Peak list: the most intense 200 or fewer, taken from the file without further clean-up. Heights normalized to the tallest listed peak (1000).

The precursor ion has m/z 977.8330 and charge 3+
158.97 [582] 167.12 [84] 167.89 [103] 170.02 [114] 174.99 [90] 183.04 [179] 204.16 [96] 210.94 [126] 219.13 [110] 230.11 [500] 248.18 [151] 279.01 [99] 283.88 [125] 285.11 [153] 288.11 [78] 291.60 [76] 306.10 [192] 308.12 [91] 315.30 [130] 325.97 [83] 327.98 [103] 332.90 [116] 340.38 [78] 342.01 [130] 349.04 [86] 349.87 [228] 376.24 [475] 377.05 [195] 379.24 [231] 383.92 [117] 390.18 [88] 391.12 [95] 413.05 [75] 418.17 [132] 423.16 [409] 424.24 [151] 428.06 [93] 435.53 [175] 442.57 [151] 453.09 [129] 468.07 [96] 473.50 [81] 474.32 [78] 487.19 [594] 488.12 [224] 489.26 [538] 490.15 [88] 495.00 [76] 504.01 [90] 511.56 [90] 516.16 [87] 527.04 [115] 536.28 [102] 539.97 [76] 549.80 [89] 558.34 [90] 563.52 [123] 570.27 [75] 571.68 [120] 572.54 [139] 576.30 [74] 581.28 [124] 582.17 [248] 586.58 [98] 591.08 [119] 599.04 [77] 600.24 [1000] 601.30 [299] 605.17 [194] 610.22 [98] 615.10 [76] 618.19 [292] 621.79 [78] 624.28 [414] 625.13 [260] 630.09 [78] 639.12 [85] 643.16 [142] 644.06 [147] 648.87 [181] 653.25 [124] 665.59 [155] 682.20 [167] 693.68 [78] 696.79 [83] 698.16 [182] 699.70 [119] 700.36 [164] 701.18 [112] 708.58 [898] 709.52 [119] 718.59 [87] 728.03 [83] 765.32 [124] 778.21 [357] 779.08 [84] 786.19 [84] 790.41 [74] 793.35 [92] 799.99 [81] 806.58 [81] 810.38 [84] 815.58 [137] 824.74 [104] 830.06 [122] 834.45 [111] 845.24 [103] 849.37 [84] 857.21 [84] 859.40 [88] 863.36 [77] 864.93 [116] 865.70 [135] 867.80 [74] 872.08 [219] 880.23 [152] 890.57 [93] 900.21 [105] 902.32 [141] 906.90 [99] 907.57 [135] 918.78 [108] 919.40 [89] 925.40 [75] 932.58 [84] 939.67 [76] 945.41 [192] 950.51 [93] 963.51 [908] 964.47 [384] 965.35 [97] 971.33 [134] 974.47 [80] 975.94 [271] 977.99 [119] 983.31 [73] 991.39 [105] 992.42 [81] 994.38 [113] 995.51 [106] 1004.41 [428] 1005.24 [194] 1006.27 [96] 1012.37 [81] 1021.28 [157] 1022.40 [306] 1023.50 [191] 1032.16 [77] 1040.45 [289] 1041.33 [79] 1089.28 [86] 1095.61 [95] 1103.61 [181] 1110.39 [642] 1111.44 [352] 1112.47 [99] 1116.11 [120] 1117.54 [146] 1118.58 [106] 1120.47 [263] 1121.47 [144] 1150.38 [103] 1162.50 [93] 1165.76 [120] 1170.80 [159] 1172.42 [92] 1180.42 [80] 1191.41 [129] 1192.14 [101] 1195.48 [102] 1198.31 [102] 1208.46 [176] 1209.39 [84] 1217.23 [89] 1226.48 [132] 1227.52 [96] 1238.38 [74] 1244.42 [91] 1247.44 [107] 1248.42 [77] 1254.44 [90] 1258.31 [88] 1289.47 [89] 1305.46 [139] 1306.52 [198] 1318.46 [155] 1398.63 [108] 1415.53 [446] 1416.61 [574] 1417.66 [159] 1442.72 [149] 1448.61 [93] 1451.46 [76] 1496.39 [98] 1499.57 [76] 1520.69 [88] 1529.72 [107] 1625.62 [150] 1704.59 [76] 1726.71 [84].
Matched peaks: 158.97 [immonium W], 376.24 [y1], 418.17 [b2], 487.19 [b3-H3PO4], 488.12 [b3-H3PO4 isotope], 489.26 [y2], 490.15 [y2 isotope], 600.24 [b4-H3PO4], 601.30 [b4-H3PO4 isotope], 618.19 [y3], 624.28 [y8++], 653.25 [b10-H3PO4++], 698.16 [b4], 708.58 [y10++], 778.21 [y4], 779.08 [y4 isotope], 867.80 [y20+++], 963.51 [y6], 964.47 [y6 isotope], 1004.41 [b16-H2O++], 1022.40 [b8-H3PO4], 1023.50 [b8-H3PO4 isotope], 1110.39 [y7], 1111.44 [y7 isotope], 1117.54 [y17++], 1120.47 [b8], 1121.47 [b8 isotope], 1208.46 [b9-H3PO4 or y19-H3PO4++], 1247.44 [y8], 1248.42 [y8 isotope], 1306.52 [b9], 1318.46 [y9], 1415.53 [y10], 1625.62 [y12]
Sequences that fit:
1. [+229.1629]-TSS[+79.9663]LPPLDWPLPAHFGQC[+57.0215]ELK[+229.1629], good, 90%
2. [+229.1629]-TS[+79.9663]SLPPLDWPLPAHFGQC[+57.0215]ELK[+229.1629], speculative, 5%
The fragments leave the site open.
Mods: a TMT 6/10/11-plex tag on the N-terminus, phosphorylation on S3, carbamidomethylation on C18 and a TMT 6/10/11-plex tag on K21 | Molecular formula: C126[13C]8H206N29[15N]2O38PS | Calculated monoisotopic mass: 2930.4807 Da | Error: -1.2 ppm | Bond coverage: 14 of 20 | From protein: Nuclear factor of activated T-cells, cytoplasmic 3 (NFATC3, Q12968) | Protein positions: 414-434 | Taxon: Homo sapiens | Order taken from the database: S3-L4, P5-D8, P10-L11, G16-Q17

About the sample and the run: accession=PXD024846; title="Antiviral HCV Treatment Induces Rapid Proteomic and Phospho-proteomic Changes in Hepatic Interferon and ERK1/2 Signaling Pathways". Origin (species): Homo sapiens. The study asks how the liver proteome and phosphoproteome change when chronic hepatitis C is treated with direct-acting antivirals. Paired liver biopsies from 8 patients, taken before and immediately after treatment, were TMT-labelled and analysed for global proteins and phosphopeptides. Experimental condition: material: liver biopsy; clinical group: chronic hepatitis C virus infection; treatment: before and after direct-acting antiviral therapy mixed in TMT plex. Acquisition instrument: Orbitrap Fusion. Fragments were measured at unit resolution, so match them within 0.5 m/z.